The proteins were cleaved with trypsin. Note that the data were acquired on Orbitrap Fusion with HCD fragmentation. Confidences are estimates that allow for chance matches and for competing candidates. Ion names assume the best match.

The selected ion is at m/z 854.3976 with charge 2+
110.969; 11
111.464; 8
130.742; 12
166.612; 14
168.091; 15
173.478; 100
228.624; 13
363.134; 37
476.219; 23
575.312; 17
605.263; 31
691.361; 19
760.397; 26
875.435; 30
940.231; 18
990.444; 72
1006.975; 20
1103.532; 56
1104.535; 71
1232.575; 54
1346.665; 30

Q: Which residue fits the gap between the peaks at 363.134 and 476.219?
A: The residue mass of leucine or isoleucine (L/I) is 113.084, which matches the gap of 113.085.

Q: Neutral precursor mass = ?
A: 1706.781 Da, where the mass equals 2 times (m/z − 1.00728).

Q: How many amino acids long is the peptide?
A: 15 amino acid residues.

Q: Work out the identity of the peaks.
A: y5 = 575.312 | y7 +AN = 760.397 | y8 +D = 875.435 | y9 +D = 990.444 | y10 +L = 1103.532 | y11 +E = 1232.575 | b3 +M[Oxidation]SQ = 363.134 | b4 +L = 476.219 | b5 +E = 605.263 | y10 13C = 1104.535

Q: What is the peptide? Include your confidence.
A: M[Oxidation]SQLELDDANTDALR
Assignment confidence: 0.99

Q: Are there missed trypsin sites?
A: There are none.

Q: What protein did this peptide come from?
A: non-chaperonin molecular chaperone ATPase (SJAG_01874, B6JZ50), residues 581 to 595; it is shared, with other genes numbering 1.

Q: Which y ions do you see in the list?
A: y5, y7, y8, y9, y10 and y11.